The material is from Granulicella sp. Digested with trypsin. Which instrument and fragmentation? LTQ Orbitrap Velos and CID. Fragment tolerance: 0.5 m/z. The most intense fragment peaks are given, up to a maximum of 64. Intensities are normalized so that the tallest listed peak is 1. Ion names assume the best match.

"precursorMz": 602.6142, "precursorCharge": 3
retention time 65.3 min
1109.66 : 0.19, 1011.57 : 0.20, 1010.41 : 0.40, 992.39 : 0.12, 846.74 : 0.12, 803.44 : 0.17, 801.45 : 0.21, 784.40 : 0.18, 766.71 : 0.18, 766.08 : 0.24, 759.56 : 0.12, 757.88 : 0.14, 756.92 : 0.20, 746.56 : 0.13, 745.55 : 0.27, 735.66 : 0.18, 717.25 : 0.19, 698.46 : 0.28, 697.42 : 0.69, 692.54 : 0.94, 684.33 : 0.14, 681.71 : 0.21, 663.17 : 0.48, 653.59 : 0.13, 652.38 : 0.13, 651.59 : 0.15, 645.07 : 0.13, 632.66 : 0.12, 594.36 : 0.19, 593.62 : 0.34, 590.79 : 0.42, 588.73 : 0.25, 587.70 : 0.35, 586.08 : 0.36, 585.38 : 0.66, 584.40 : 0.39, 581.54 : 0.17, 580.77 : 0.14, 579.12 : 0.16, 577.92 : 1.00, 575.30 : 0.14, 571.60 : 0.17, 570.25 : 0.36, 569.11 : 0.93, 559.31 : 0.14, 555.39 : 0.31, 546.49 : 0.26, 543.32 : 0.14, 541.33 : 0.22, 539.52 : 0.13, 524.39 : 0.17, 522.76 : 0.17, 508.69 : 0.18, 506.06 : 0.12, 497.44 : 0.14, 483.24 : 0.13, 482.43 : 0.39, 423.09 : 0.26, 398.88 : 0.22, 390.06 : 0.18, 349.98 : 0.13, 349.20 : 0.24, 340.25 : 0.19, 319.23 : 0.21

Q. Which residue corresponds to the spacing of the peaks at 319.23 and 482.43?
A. Gap of 163.20 observed, consistent with residue mass 163.06 for tyrosine (Y).

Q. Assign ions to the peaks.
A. y3 319.23, y4 482.43, y5 569.11, y6 697.42, y7^2 398.88, y12^2 692.54, y13^2 766.08, y14^2 801.45, b4 423.09, b5 524.39, b9 1010.41, b10 1109.66, b10^2 555.39, b12^2 663.17, y4 isotope 483.24, y5 isotope 570.25, y6 isotope 698.46, b9 isotope 1011.57

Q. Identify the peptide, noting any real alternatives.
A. GFAFTENGWVQSYGSR [confident]